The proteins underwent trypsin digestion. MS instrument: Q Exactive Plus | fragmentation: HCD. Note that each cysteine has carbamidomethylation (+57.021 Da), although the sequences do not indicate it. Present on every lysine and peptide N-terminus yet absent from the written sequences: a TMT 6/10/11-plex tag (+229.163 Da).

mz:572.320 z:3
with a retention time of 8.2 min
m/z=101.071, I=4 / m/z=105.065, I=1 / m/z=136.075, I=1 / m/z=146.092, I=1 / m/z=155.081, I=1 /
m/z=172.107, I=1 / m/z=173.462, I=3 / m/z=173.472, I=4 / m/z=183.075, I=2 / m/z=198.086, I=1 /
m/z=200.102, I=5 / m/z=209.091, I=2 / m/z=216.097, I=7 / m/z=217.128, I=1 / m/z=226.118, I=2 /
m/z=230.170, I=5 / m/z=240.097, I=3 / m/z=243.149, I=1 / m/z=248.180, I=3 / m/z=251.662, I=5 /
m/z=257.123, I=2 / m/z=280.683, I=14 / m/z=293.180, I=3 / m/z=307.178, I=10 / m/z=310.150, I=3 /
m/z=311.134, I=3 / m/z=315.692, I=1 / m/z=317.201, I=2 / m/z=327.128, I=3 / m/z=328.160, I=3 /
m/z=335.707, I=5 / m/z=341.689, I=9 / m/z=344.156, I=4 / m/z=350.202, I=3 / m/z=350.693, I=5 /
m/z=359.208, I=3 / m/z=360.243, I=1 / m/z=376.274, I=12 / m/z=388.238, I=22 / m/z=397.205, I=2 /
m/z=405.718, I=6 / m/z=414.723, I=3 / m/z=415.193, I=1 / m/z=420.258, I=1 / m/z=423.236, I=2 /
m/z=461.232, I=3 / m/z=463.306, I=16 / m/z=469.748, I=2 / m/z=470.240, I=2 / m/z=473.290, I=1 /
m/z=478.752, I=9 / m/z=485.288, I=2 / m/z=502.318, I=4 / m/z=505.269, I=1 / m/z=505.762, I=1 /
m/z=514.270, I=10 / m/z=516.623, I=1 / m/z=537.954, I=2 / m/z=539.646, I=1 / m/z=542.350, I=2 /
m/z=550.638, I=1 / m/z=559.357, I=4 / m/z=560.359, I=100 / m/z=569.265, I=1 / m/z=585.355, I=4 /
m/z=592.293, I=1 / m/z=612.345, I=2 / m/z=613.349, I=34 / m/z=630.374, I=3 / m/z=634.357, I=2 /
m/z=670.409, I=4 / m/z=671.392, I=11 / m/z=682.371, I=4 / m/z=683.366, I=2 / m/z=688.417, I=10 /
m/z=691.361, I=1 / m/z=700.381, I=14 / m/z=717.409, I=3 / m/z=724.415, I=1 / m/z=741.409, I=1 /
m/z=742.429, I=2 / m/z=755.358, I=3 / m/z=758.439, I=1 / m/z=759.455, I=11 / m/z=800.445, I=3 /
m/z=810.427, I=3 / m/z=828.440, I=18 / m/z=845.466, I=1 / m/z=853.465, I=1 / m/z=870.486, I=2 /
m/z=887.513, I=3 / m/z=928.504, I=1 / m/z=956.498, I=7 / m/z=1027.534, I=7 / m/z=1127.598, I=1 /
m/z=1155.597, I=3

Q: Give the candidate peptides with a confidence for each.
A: SAPQSQQAQPSK
Conf.: confident, 99%

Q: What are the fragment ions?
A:
376.274,y1 +K
463.306,y2 +S
560.359,y3 +P
280.683,y3++
688.417,y4 +Q
759.455,y5 +A
887.513,y6 +Q
317.201,b1 +S
388.238,b2 +A
485.288,b3 +P
613.349,b4 +Q
700.381,b5 +S
828.440,b6 +Q
956.498,b7 +Q
1027.534,b8 +A
1155.597,b9 +Q
542.350,y3-H2O
670.409,y4-H2O
671.392,y4-NH3
335.707,y4-H2O++
742.429,y5-NH3
870.486,y6-NH3
691.361,y11-NH3++
682.371,b5-H2O
810.427,b6-H2O
360.243,a2
585.355,a4
800.445,a6
928.504,a7
1127.598,a9
172.107,int(QA-CO)
198.086,int(QS-H2O)
200.102,int(QA)
216.097,int(QS)
226.118,int(PQ)
257.123,int(QQ)
328.160,int(QQA)
344.156,int(QSQ)
415.193,int(SQQA)
569.265,int(PQSQQ)
101.071,immonium Q
230.170,cleaved tag

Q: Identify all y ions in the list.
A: y1, y2, y3, y4, y5 and y6.

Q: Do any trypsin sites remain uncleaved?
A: Count: 0.

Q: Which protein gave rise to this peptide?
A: HTH La-type RNA-binding domain-containing protein (CTHT_0009940, G0S0G5, Chaetomium thermophilum), residues 398 to 409.

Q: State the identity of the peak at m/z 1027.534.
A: What appears at m/z 1027.534 is b8, namely the first 8 residues (SAPQSQQA), charge 1+.